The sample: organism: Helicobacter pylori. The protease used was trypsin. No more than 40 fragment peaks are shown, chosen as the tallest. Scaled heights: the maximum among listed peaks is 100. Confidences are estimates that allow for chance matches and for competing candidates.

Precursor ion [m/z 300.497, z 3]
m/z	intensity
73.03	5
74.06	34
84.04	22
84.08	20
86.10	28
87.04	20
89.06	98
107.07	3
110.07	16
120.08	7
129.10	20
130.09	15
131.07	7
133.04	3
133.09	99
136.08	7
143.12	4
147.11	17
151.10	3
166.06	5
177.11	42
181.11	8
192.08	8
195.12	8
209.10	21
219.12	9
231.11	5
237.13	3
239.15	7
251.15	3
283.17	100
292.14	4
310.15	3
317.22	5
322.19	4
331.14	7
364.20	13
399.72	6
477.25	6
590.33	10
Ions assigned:
147.11  y1
74.06  y1++
317.22  y3
477.25  y4
590.33  y5
364.20  y6++
399.72  y7++
310.15  b3
292.14  b5++
129.10  y1-H2O
130.09  y1-NH3
322.19  internal-AHL
331.14  internal-LC(+57.02)G
84.08  K-NH3 immonium
86.10  L/I immonium
110.07  H immonium
133.04  C(cam) immonium
Likeliest peptide: TAHLC(+57.02)GIK (prob. 99%)
Intensity explained: 30%
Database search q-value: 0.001
Order not fixed by the main ion series: G6-I7